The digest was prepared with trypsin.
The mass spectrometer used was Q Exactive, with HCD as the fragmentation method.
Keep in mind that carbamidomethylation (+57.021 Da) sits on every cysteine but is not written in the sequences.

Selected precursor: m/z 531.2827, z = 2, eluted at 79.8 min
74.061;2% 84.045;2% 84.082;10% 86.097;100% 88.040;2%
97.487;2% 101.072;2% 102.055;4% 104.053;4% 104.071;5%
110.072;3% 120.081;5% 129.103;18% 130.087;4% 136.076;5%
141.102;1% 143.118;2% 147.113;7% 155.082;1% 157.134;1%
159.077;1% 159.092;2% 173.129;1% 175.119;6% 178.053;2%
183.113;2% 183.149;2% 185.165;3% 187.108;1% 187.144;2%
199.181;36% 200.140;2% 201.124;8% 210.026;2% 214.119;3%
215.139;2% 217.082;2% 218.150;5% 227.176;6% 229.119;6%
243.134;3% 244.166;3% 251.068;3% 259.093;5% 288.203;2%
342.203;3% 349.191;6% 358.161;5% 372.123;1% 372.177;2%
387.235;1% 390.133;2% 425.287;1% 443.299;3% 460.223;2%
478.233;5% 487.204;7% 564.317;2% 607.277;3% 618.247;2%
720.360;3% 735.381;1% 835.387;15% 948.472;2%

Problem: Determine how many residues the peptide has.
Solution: Peptide length = 9 residues.

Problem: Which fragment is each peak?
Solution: 147.113 is y1; 218.150 is y2; 349.191 is y3; 478.233 is y4; 607.277 is y5; 720.360 is y6; 835.387 is y7; 948.472 is y8; 227.176 is b2; 342.203 is b3; 129.103 is y1-H2O; 130.087 is y1-NH3; 200.140 is y2-H2O; 201.124 is y2-NH3; 460.223 is y4-H2O; 199.181 is a2; 215.139 is internal-LE-CO; 229.119 is internal-ID; 243.134 is internal-LE; 259.093 is internal-EE; 358.161 is internal-DLE; 372.123 is internal-EEM-H2O; 372.177 is internal-LEE; 390.133 is internal-EEM; 487.204 is internal-DLEE; 84.045 is imm. E-H2O; 84.082 is imm. K-NH3; 86.097 is imm. L/I; 88.040 is imm. D; 102.055 is imm. E; 104.053 is imm. M

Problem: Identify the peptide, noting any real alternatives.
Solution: LIDLEEMAK
Reliability: very high, 99%

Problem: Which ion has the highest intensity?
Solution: The ion imm. L/I accounts for m/z 86.097: the immonium ion of leucine or isoleucine.

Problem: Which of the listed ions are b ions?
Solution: b2 and b3.

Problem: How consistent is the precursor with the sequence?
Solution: By calculation the m/z is 531.2810, which means an error of +3.2 ppm.